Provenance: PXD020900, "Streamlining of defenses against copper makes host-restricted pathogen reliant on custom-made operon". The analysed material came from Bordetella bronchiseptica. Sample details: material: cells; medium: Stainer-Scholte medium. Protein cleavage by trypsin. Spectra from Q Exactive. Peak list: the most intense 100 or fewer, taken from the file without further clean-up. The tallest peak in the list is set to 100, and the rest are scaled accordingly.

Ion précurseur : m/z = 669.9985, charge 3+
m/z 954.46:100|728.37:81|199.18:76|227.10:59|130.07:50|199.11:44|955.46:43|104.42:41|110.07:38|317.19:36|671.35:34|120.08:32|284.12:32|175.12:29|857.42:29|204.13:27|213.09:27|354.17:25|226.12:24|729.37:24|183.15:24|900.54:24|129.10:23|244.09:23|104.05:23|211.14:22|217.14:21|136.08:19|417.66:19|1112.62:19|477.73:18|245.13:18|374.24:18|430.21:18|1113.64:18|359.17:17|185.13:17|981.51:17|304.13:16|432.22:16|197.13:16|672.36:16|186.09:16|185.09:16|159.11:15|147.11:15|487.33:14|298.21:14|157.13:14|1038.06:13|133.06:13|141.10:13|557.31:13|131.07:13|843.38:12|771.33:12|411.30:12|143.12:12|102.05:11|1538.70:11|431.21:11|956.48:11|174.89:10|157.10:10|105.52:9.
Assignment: MLNAIDDAPLPEGPAADAAR
How sure: 90%
Modifications: none
Calculated monoisotopic mass: 2006.9731 Da
Error: +0.3 ppm
Cleavages seen: 9 of 19
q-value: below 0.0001
Organism: Bordetella bronchiseptica
Observed mass: 2006.974 Da
Residues the ladder does not order: M1-L2, I5-L10, G13-A16
Marked peaks: 175.12: y1, 317.19: y3, 432.22: y4, 728.37: y8, 857.42: y9, 954.46: y10, 477.73: y10++, 245.13: b2, 359.17: b3, 430.21: b4, 217.14: a2, 226.12: internal GPA, 284.12: internal DAP, 102.05: imm. E, 104.05: imm. M, 431.21: b4 M+1, 729.37: y8 M+1, 955.46: y10 M+1